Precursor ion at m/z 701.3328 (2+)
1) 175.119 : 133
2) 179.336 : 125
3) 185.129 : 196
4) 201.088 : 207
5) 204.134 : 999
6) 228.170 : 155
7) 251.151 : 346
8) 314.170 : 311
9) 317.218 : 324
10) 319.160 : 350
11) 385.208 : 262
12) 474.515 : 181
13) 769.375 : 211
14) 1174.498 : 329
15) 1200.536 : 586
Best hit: VKLDC(cam)HC(cam)AVDGK [probable]
Modifications: carbamidomethylation on C5 and carbamidomethylation on C7
Monoisotopic mass: 1400.6541 Da
Protein match: MaoC domain protein (SPO3152, Q5LNQ1)
Protein's organism: Ruegeria pomeroyi
Precursor neutral mass: 1400.651 Da
Peak labels:
1) 175.119 : 133 <none>
2) 179.336 : 125 <none>
3) 185.129 : 196 <none>
4) 201.088 : 207 <none>
5) 204.134 : 999 <y2>
6) 228.170 : 155 <b2>
7) 251.151 : 346 <none>
8) 314.170 : 311 <none>
9) 317.218 : 324 <none>
10) 319.160 : 350 <y3>
11) 385.208 : 262 <none>
12) 474.515 : 181 <none>
13) 769.375 : 211 <none>
14) 1174.498 : 329 <y10>
15) 1200.536 : 586 <none>

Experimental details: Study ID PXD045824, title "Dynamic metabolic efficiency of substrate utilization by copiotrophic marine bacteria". The study's record names Alteromonas macleodii and Ruegeria pomeroyi DSS-3. Conditions of this sample: strain: DSS-3; material: cells; medium: acetate. Digestion: trypsin. Run on Orbitrap Fusion.